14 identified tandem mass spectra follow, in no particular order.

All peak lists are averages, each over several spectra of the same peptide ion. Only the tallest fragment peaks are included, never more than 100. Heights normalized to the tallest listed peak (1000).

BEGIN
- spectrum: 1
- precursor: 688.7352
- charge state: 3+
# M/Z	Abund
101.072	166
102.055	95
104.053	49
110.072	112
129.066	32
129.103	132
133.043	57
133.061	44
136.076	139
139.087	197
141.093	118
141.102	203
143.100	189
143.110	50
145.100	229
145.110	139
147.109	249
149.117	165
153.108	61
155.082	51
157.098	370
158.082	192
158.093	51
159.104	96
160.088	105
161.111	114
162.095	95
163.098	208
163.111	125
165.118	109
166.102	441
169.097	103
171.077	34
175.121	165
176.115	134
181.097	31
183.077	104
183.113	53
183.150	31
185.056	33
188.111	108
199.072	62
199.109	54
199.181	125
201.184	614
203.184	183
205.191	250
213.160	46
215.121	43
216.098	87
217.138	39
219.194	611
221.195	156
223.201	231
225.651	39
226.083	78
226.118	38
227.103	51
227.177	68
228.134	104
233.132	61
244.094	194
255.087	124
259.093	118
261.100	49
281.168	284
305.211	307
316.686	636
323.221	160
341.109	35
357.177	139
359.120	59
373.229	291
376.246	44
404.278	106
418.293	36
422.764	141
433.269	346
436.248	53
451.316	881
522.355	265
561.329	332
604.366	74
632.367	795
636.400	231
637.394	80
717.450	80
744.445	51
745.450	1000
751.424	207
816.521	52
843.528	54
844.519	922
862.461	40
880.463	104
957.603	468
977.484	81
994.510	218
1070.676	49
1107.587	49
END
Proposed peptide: (+304.21)-QQALVLINEDNAK(+304.21) (secure)
Assigned peaks: 451.316 y1, 522.355 y2, 636.400 y3, 751.424 y4, 880.463 y5, 994.510 y6, 1107.587 y7, 433.269 b1, 561.329 b2, 632.367 b3, 745.450 b4, 844.519 b5, 957.603 b6, 862.461 y5-H2O, 977.484 y6-NH3, 604.366 a3, 717.450 a4, 816.521 a5, 341.109 internal NED-H2O, 357.177 internal INE, 359.120 internal NED, 101.072 immonium Q, 102.055 immonium E, 305.211 cleaved tag, 637.394 y3 isotope

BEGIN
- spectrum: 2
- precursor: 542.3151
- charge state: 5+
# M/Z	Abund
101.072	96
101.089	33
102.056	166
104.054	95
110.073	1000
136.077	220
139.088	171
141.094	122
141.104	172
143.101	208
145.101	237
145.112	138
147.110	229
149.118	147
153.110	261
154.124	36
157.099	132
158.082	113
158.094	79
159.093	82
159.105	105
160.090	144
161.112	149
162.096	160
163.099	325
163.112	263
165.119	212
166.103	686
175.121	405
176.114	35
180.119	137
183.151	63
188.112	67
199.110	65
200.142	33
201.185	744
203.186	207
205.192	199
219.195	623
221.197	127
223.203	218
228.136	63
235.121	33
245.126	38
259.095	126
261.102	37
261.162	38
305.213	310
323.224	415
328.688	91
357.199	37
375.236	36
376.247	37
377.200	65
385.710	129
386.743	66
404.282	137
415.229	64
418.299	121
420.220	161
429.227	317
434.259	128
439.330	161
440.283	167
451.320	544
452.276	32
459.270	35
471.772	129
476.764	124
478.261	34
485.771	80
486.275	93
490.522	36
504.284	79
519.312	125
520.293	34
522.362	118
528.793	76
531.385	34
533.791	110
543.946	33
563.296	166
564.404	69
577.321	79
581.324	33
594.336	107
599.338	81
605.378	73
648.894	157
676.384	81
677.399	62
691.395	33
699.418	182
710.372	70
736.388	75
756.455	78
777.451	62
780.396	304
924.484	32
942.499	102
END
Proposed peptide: (+304.21)-VDHGGSINILTSHRPSPLAK(+304.21) (secure)
Assigned peaks: 451.320 y1, 522.362 y2, 605.378 y8²⁺, 648.894 y9²⁺, 699.418 y10²⁺, 404.282 b1, 519.312 b2, 328.688 b3²⁺, 357.199 b4²⁺, 385.710 b5²⁺, 429.227 b6²⁺, 485.771 b7²⁺, 599.338 b9²⁺, 420.220 b6-H2O²⁺, 476.764 b7-H2O²⁺, 533.791 b8-H2O²⁺, 478.261 internal SHRP, 110.073 immonium H, 305.213 cleaved tag, 486.275 b7²⁺ isotope

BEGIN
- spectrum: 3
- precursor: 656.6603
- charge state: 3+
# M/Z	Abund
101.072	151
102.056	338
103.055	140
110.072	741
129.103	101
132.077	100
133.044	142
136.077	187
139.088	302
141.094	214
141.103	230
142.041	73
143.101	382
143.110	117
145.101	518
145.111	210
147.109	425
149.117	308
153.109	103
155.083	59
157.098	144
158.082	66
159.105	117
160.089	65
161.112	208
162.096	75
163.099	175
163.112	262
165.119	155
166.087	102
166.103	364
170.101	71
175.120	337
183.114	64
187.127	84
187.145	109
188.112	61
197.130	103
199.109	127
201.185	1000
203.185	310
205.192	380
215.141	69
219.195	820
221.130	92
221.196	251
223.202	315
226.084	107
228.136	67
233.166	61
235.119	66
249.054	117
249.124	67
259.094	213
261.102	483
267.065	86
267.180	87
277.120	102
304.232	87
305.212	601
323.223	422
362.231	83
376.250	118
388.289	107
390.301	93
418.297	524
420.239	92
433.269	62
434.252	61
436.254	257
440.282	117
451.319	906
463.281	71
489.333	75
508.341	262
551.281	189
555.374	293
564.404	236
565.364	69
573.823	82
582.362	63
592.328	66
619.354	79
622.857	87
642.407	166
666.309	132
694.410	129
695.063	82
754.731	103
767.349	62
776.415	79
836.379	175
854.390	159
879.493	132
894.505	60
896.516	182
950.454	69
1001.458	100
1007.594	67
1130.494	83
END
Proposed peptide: (+304.21)-MN(+0.98)DTSFENC(+57.02)IK(+304.21) (probable)
Assigned peaks: 451.319 y1, 564.404 y2, 436.254 b1, 551.281 b2, 666.309 b3, 767.349 b4, 854.390 b5, 1001.458 b6, 1130.494 b7, 836.379 b5-H2O, 102.056 immonium E, 133.044 immonium C(cam), 305.212 cleaved tag

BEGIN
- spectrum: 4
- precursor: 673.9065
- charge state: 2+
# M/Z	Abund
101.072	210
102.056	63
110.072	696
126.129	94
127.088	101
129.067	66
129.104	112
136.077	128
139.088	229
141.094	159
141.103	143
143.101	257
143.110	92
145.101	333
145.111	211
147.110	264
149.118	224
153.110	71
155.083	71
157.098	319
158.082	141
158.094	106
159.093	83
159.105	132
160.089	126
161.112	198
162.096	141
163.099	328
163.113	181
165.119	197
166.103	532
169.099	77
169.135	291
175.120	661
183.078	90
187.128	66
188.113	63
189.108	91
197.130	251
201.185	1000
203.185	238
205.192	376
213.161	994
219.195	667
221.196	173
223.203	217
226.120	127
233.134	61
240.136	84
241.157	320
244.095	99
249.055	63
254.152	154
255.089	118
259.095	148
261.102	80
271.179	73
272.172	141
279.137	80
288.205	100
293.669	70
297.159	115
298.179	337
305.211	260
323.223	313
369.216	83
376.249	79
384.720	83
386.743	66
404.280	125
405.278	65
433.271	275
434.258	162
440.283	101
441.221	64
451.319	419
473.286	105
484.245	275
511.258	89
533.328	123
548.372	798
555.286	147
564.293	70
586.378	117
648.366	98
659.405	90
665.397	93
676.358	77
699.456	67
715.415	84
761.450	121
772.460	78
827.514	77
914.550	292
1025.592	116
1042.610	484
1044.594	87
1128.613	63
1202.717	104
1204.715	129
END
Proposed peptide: (+304.21)-QSQLLANLR (probable)
Assigned peaks: 175.120 y1, 288.205 y2, 473.286 y4, 699.456 y6, 827.514 y7, 914.550 y8, 433.271 b1, 648.366 b3, 761.450 b4, 158.094 y1-NH3, 271.179 y2-NH3, 405.278 a1, 665.397 precursor-NH3²⁺, 101.072 immonium Q, 305.211 cleaved tag

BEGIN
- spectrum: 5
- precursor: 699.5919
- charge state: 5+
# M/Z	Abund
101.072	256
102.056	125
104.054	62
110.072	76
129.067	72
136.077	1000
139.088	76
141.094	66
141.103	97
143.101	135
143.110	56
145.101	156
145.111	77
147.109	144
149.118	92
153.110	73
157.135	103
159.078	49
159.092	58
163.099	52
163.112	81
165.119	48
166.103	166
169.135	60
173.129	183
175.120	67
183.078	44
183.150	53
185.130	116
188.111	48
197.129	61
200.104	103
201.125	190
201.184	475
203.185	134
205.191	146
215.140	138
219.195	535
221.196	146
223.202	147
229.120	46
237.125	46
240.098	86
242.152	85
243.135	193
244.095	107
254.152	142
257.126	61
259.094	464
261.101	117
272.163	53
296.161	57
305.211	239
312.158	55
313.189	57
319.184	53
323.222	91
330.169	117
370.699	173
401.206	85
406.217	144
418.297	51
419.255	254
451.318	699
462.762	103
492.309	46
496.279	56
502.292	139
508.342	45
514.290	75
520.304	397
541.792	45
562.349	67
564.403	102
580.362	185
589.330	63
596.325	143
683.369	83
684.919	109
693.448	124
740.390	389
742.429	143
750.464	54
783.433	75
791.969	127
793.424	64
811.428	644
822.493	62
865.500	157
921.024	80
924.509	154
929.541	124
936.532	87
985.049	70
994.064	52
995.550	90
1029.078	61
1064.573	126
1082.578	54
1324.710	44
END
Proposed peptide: (+304.21)-NTYGALASLELAQQFVDK(+304.21)NELEK(+304.21) (secure)
Assigned peaks: 451.318 y1, 580.362 y2, 693.448 y3, 822.493 y4, 936.532 y5, 684.919 y6²⁺, 742.429 y7²⁺, 791.969 y8²⁺, 865.500 y9²⁺, 929.541 y10²⁺, 1029.078 y12²⁺, 419.255 b1, 520.304 b2, 683.369 b3, 740.390 b4, 811.428 b5, 924.509 b6, 995.550 b7, 1082.578 b8, 1324.710 b10, 562.349 y2-H2O, 921.024 y10-NH3²⁺, 985.049 y11-NH3²⁺, 502.292 b2-H2O, 793.424 b5-H2O, 1064.573 b8-H2O, 492.309 a2, 783.433 a5, 129.067 internal GA, 157.135 internal AL-CO, 159.078 internal AS, 173.129 internal SL-CO, 185.130 internal AL, 200.104 internal AQ, 201.125 internal SL, 215.140 internal LE-CO, 242.152 internal GAL, 243.135 internal LE, 244.095 internal NE, 254.152 internal LAS-H2O, 257.126 internal QQ, 272.163 internal LAS, 312.158 internal SLE-H2O, 313.189 internal LAQ, 330.169 internal SLE, 401.206 internal ASLE, 101.072 immonium Q, 102.056 immonium E, 136.077 immonium Y, 305.211 cleaved tag

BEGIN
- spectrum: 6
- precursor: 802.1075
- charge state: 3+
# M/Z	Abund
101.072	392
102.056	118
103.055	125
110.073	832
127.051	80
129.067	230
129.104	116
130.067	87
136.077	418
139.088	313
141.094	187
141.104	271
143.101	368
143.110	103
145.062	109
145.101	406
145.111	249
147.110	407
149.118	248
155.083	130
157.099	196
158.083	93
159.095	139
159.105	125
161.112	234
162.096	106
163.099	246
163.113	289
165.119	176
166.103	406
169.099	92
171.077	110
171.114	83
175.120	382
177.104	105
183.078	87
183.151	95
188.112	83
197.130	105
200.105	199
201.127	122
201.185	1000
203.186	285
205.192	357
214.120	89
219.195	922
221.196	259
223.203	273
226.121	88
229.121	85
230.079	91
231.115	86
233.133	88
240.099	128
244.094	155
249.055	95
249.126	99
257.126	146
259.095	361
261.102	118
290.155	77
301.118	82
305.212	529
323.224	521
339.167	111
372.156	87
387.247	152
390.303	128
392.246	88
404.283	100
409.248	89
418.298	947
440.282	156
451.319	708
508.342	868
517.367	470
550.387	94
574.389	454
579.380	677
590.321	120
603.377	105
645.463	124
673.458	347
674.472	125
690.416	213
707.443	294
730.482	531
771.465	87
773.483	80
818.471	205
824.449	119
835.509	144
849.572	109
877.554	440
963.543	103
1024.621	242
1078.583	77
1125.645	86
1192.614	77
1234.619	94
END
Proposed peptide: (+304.21)-LVGVGFFTSGGN(+0.98)GAQQAGK(+304.21) (secure)
Assigned peaks: 451.319 y1, 508.342 y2, 579.380 y3, 707.443 y4, 835.509 y5, 963.543 y7, 1078.583 y8, 1192.614 y10, 418.298 b1, 517.367 b2, 574.389 b3, 673.458 b4, 730.482 b5, 877.554 b6, 1024.621 b7, 690.416 y4-NH3, 818.471 y5-NH3, 390.303 a1, 645.463 a4, 214.120 internal GVG, 230.079 internal GGN(+0.98), 244.094 internal N(+0.98)GA, 257.126 internal GAQ, 301.118 internal GN(+0.98)GA, 372.156 internal N(+0.98)GAQ, 101.072 immonium Q, 305.212 cleaved tag, 674.472 b4 isotope

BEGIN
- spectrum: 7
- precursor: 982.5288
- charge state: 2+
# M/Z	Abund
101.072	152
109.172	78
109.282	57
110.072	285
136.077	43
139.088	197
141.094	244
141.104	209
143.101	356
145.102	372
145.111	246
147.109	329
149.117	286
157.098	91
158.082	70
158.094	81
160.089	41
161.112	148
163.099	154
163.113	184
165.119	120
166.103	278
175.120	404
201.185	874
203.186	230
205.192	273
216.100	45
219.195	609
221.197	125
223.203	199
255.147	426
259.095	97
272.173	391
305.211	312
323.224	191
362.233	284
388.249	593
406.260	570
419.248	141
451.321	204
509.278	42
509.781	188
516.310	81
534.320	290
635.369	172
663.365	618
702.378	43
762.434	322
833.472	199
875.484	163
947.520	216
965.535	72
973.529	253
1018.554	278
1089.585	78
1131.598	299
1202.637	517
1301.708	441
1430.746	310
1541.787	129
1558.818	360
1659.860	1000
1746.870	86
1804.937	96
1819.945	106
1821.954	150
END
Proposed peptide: (+304.21)-TQEVANAASQVAAFPR (secure)
Assigned peaks: 175.120 y1, 272.173 y2, 419.248 y3, 875.484 y8, 509.278 y10²⁺, 1131.598 y11, 1202.637 y12, 1301.708 y13, 1430.746 y14, 1558.818 y15, 406.260 b1, 534.320 b2, 663.365 b3, 762.434 b4, 833.472 b5, 947.520 b6, 1018.554 b7, 1089.585 b8, 158.094 y1-NH3, 255.147 y2-NH3, 1541.787 y15-NH3, 516.310 b2-H2O, 635.369 a3, 973.529 precursor-H2O²⁺, 216.100 internal SQ, 101.072 immonium Q, 305.211 cleaved tag

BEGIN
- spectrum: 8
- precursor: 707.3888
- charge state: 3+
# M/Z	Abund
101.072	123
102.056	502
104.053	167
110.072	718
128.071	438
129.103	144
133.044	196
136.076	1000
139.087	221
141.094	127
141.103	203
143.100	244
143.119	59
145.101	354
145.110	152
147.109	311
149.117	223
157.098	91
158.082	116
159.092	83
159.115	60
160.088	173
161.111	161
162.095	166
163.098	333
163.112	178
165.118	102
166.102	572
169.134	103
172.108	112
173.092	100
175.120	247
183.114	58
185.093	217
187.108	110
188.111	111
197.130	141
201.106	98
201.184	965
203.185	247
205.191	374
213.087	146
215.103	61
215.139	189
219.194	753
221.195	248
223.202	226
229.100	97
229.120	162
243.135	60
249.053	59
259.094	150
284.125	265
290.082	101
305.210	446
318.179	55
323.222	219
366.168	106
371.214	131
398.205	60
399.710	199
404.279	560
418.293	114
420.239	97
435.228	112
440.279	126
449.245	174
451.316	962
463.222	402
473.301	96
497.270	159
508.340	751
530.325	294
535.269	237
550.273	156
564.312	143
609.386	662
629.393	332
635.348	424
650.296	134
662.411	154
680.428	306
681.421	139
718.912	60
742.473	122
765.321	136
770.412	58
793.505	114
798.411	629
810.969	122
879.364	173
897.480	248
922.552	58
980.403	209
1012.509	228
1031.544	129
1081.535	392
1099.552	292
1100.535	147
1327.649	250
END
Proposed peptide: (+304.21)-VC(+57.02)AYVDSVELATGK(+304.21) (secure)
Assigned peaks: 451.316 y1, 508.340 y2, 609.386 y3, 680.428 y4, 793.505 y5, 922.552 y6, 404.279 b1, 564.312 b2, 635.348 b3, 798.411 b4, 897.480 b5, 1012.509 b6, 1327.649 b9, 662.411 y4-H2O, 770.412 y12-NH3²⁺, 1081.535 b7-H2O, 102.056 immonium E, 133.044 immonium C(cam), 136.076 immonium Y, 305.210 cleaved tag, 681.421 y4 isotope

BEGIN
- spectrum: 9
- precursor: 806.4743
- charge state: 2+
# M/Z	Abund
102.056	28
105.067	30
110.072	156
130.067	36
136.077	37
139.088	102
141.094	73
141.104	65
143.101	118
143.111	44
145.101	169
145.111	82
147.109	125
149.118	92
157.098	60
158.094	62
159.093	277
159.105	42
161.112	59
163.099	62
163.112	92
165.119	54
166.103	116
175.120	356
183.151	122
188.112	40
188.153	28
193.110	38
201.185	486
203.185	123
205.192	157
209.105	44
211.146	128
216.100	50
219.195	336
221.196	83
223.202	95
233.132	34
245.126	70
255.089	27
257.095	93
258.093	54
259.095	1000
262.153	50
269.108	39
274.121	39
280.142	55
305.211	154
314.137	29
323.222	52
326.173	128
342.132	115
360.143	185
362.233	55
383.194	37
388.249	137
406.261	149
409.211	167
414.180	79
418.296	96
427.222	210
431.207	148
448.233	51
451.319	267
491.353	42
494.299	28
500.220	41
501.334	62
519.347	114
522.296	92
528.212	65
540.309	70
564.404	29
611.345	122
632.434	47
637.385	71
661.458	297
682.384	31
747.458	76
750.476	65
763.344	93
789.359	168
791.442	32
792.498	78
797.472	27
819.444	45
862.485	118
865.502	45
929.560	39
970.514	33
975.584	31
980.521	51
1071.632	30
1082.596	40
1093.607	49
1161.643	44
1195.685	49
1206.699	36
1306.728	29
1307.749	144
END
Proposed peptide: (+304.21)-TIIDDLGEK(+304.21) (probable)
Assigned peaks: 451.319 y1, 637.385 y3, 750.476 y4, 865.502 y5, 980.521 y6, 1093.607 y7, 1206.699 y8, 406.261 b1, 519.347 b2, 632.434 b3, 747.458 b4, 862.485 b5, 975.584 b6, 1161.643 b8, 501.334 b2-H2O, 491.353 a2, 797.472 precursor-H2O²⁺, 102.056 immonium E, 305.211 cleaved tag

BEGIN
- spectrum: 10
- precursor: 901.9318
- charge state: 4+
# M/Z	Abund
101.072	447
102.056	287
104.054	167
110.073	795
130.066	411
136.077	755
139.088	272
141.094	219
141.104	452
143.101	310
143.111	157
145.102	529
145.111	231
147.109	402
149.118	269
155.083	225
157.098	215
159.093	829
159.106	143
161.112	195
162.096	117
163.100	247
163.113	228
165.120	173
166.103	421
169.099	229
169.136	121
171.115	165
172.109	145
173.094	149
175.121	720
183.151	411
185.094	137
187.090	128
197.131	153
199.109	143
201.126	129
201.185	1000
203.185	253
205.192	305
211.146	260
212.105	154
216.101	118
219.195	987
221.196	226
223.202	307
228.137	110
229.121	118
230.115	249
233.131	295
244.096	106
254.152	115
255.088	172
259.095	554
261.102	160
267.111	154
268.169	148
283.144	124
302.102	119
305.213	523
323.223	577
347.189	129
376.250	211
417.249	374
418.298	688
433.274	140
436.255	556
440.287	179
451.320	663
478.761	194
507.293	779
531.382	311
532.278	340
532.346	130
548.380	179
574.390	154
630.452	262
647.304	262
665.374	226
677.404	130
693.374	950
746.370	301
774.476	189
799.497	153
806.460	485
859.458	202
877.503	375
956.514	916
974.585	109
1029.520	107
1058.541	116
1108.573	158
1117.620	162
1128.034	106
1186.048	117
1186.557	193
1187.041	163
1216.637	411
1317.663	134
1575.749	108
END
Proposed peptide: (+304.21)-MAWLATQEN(+0.98)GEQVEHEETPYPLVDDLER (secure)
Assigned peaks: 175.121 y1, 417.249 y3, 532.278 y4, 647.304 y5, 746.370 y6, 859.458 y7, 956.514 y8, 478.761 y8²⁺, 1216.637 y10, 1317.663 y11, 1575.749 y13, 1128.034 y19²⁺, 436.255 b1, 507.293 b2, 693.374 b3, 806.460 b4, 877.503 b5, 1186.048 b18-H2O²⁺, 1186.557 b18-NH3²⁺, 665.374 a3, 302.102 internal EN(+0.98)G, 101.072 immonium Q, 102.056 immonium E, 104.054 immonium M, 110.073 immonium H, 136.077 immonium Y, 159.093 immonium W, 305.213 cleaved tag, 1187.041 b18-NH3²⁺ isotope

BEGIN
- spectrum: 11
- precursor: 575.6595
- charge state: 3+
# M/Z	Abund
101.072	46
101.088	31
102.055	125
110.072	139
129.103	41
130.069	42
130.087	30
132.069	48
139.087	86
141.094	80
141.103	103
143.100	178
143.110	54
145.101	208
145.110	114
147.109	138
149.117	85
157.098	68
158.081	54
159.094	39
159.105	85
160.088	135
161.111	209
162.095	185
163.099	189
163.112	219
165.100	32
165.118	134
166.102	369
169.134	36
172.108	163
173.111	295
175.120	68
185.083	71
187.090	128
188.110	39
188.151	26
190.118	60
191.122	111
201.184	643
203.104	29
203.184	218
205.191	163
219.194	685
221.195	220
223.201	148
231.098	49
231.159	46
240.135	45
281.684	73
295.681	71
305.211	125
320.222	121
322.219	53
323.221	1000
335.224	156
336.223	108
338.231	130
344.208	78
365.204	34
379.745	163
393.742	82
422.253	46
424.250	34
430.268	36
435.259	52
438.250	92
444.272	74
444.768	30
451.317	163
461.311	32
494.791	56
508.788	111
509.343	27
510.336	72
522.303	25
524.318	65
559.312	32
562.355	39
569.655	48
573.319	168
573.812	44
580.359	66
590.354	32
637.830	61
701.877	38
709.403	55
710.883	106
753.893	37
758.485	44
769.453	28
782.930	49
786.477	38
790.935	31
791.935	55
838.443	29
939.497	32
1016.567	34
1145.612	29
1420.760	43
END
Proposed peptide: (+304.21)-REPVTEEEK(+304.21) (probable)
Assigned peaks: 451.317 y1, 580.359 y2, 709.403 y3, 838.443 y4, 939.497 y5, 461.311 b1, 231.159 b1²⁺, 590.354 b2, 295.681 b2²⁺, 344.208 b3²⁺, 786.477 b4, 393.742 b4²⁺, 444.272 b5²⁺, 1016.567 b6, 508.788 b6²⁺, 1145.612 b7, 637.830 b8²⁺, 281.684 y2-H2O²⁺, 559.312 y7-H2O²⁺, 769.453 b4-NH3, 435.259 b5-H2O²⁺, 562.355 a2, 758.485 a4, 569.655 precursor-H2O³⁺, 102.055 immonium E, 305.211 cleaved tag, 444.768 b5²⁺ isotope

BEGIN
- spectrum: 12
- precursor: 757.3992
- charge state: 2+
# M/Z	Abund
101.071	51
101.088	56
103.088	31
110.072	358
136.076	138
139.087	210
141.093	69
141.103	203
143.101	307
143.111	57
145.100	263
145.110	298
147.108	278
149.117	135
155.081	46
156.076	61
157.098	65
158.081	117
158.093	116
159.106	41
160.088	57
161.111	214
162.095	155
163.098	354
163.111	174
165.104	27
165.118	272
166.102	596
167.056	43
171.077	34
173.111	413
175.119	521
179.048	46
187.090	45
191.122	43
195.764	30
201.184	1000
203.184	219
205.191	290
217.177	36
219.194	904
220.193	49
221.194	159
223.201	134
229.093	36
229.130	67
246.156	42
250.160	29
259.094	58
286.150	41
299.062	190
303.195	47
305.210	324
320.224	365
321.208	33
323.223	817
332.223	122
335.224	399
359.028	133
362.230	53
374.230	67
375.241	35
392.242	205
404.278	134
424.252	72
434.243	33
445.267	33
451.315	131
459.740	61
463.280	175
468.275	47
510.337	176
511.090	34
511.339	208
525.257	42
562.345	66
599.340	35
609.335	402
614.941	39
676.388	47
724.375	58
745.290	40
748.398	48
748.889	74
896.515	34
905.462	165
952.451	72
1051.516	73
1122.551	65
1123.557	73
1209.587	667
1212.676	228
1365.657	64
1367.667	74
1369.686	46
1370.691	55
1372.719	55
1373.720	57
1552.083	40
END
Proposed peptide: (+304.21)-SAVNNDYSLAR (secure)
Assigned peaks: 175.119 y1, 246.156 y2, 609.335 y5, 724.375 y6, 952.451 y8, 1051.516 y9, 1122.551 y10, 392.242 b1, 463.280 b2, 562.345 b3, 676.388 b4, 905.462 b6, 158.093 y1-NH3, 229.130 y2-NH3, 445.267 b2-H2O, 748.398 precursor-H2O²⁺, 748.889 precursor-NH3²⁺, 136.076 immonium Y, 305.210 cleaved tag, 1123.557 y10 isotope

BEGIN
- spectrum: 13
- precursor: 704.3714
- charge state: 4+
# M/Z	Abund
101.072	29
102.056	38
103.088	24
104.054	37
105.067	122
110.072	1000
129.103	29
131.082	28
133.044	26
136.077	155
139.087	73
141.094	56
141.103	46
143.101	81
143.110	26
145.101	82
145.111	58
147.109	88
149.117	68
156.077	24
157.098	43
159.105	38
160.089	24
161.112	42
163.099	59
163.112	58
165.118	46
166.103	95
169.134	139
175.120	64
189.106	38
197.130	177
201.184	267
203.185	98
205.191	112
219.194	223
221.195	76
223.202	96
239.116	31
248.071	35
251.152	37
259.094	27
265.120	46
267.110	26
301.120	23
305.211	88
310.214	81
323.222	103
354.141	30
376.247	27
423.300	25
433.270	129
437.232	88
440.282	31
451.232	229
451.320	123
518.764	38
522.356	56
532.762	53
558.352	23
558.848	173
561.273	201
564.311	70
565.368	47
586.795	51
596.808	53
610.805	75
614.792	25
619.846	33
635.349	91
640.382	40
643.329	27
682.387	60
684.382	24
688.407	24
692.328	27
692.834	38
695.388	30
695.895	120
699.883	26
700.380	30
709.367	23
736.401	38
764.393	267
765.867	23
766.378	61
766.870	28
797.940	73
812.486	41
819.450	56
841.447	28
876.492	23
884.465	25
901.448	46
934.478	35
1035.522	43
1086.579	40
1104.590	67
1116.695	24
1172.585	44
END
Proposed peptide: (+304.21)-QMAEHYGVPVILHTDHC(+57.02)AK(+304.21) (secure)
Assigned peaks: 451.320 y1, 522.356 y2, 682.387 y3, 819.450 y4, 934.478 y5, 1035.522 y6, 1172.585 y7, 586.795 y7²⁺, 643.329 y8²⁺, 699.883 y9²⁺, 797.940 y11²⁺, 433.270 b1, 564.311 b2, 635.349 b3, 764.393 b4, 901.448 b5, 451.232 b5²⁺, 532.762 b6²⁺, 561.273 b7²⁺, 610.805 b8²⁺, 736.401 a4, 129.103 internal GV-CO, 157.098 internal GV, 169.134 internal VP-CO, 197.130 internal VP, 239.116 internal HT, 251.152 internal LH, 267.110 internal EH, 310.214 internal PVI, 354.141 internal HTD, 423.300 internal PVIL, 101.072 immonium Q, 102.056 immonium E, 104.054 immonium M, 110.072 immonium H, 133.044 immonium C(cam), 136.077 immonium Y, 305.211 cleaved tag, 700.380 y9²⁺ isotope

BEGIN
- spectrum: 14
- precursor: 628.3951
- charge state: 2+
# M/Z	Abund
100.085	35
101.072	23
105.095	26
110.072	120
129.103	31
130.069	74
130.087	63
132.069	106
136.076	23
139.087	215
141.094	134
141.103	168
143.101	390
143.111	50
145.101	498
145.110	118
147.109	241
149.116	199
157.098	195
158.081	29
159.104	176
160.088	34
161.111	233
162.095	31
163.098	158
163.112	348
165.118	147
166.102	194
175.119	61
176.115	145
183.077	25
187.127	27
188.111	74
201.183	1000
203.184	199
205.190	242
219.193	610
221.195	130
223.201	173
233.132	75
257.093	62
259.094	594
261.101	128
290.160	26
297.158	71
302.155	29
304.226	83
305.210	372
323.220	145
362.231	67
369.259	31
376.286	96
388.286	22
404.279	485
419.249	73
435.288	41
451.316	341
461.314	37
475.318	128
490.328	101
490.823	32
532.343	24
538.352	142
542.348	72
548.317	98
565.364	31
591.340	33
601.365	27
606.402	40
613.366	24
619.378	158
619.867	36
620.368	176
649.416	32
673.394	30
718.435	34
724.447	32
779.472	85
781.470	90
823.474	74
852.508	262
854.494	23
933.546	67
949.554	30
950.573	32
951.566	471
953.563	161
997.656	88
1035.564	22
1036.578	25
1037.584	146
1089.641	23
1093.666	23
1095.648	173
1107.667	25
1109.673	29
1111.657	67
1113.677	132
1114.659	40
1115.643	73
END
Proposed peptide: (+304.21)-VAGSVSK(+304.21) (secure)
Assigned peaks: 451.316 y1, 538.352 y2, 724.447 y4, 781.470 y5, 852.508 y6, 404.279 b1, 475.318 b2, 532.343 b3, 619.378 b4, 718.435 b5, 601.365 b4-H2O, 376.286 a1, 305.210 cleaved tag

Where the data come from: The sample comes from Escherichia coli. Fragmentation: HCD.